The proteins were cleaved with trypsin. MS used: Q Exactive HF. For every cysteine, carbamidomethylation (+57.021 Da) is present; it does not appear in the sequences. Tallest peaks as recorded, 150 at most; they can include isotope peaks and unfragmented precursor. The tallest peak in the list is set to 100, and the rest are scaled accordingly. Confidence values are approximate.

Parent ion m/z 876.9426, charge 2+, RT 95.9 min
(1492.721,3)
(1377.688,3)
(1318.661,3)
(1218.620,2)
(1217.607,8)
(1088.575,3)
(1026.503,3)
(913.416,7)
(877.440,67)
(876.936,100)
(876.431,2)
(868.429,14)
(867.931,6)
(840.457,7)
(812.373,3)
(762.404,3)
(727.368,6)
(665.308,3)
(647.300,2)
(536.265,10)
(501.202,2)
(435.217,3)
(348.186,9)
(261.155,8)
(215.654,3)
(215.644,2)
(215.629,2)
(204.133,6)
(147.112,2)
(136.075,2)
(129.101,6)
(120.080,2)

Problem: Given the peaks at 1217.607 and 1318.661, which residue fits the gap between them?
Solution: The residue matching the gap of 101.054 is threonine (T), residue mass 101.048.

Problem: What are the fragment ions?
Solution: 876.936 (parent++), 877.440 (parent++ 13C), 868.429 (parent-NH3++), 536.265 (y6), 348.186 (y4), 261.155 (y3), 1217.607 (b10), 913.416 (y9), 840.457 (b7), 867.931 (parent-H2O++), 727.368 (b6), 129.101 (y1-H2O), 204.133 (y2), 762.404 (y14++), 665.308 (y7), 435.217 (y5), 1026.503 (y10), 812.373 (y8), 1088.575 (b9), 1318.661 (b11), 1492.721 (b13), 501.202 (b4), 147.112 (y1), 1218.620 (b10 13C), 647.300 (y7-H2O), 120.080 (imm(F))

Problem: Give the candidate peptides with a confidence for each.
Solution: NDRDLILTFETSSGGK
Chance of being right: 0.99

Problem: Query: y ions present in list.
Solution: y1, y2, y3, y4, y5, y6, y7, y8, y9, y10 and y14.

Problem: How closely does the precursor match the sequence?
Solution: That is an error of +0.9 ppm, since the calculated m/z is 876.9418.

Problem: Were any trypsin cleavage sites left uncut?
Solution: 1 missed, following R3.